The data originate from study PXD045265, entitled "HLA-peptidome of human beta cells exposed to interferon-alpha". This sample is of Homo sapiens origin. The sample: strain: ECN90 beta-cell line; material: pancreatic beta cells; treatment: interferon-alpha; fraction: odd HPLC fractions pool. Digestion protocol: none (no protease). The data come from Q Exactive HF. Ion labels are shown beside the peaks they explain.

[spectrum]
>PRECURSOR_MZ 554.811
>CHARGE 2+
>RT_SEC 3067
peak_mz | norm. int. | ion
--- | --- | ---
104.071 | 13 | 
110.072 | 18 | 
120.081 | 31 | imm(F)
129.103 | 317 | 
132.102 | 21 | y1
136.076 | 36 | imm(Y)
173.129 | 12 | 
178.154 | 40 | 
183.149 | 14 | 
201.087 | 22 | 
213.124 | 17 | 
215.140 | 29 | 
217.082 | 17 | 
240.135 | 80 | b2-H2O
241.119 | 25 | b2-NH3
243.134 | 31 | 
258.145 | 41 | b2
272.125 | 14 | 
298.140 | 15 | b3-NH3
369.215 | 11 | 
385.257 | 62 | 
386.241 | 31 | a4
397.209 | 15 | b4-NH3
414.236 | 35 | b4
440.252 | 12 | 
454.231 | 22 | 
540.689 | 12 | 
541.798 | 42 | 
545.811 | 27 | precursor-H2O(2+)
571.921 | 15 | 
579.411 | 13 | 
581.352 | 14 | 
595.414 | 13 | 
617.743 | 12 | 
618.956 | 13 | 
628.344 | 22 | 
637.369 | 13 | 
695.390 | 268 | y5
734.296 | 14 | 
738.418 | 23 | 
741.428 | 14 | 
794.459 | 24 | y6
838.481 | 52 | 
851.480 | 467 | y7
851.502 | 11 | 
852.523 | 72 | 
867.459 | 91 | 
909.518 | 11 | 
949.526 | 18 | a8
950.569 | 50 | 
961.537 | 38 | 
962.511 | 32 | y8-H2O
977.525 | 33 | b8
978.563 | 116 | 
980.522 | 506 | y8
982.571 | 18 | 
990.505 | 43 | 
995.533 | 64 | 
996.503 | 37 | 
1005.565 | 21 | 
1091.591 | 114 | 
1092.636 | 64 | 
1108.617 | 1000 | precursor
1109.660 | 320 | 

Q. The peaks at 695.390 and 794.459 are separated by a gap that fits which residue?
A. The residue matching the gap of 99.069 is valine (V), residue mass 99.068.

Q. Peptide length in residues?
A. 9 residues.

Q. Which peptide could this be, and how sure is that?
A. KEGVPRFYI
Estimated probability: 0.99
Alternatives: n/a

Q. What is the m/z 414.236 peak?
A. Identity of m/z 414.236: b4 - the first 4 residues (KEGV), charge 1+.

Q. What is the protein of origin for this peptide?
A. Eukaryotic translation initiation factor 3 subunit C-like protein (EIF3CL, B5ME19), residues 99 to 107; it is shared, with other genes numbering 1.